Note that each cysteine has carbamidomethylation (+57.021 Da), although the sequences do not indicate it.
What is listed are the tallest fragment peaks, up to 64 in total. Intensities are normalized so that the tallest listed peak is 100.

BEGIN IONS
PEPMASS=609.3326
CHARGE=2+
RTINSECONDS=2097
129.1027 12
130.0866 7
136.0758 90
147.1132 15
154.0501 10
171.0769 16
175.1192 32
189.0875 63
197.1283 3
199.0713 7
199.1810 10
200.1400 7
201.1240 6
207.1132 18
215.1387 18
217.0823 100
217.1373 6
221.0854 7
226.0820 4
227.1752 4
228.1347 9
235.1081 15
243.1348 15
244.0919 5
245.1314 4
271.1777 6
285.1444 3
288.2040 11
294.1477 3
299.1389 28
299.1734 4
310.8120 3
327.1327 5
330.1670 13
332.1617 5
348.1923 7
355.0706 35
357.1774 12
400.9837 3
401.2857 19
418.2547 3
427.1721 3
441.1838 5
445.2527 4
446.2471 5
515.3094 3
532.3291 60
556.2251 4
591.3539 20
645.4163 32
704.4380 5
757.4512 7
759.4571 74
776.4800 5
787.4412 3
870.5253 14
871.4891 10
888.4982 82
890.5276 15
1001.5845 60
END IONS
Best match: SELENIMLIR
How sure: 99%
Other possibilities: none
PTMs: none | Theoretical neutral mass: 1216.6486 Da | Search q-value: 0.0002 | Observed mass: 1216.651 Da | Order not fixed by the main ion series: S1-E2
Explained peaks: 175.12 -> y1+; 288.20 -> y2+; 401.29 -> y3+; 532.33 -> y4+; 645.42 -> y5+; 759.46 -> y6+; 888.50 -> y7+; 1001.58 -> y8+; 217.08 -> b2+; 330.17 -> b3+; 271.18 -> y2-NH3+; 199.07 -> b2-H2O+; 556.23 -> b5-NH3+; 189.09 -> a2+; 199.18 -> LI-CO internal; 200.14 -> NI-CO internal; 215.14 -> EL-CO internal; 217.14 -> IM-CO internal; 226.08 -> EN-H2O internal; 227.18 -> LI internal; 228.13 -> NI internal; 243.13 -> EL internal; 244.09 -> EN internal; 245.13 -> IM internal; 357.18 -> LEN internal

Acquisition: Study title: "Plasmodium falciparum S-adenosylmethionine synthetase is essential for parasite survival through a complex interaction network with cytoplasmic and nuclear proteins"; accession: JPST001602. Experimental condition: organism: Plasmodium falciparum; strain: NF54; extract: streptavidin pull-down of biotinylated proteins; method: nanoLC-MS/MS Orbitrap Exploris 480 DDA positive mode. Enzyme used for proteolysis: trypsin. The fragmentation method was HCD.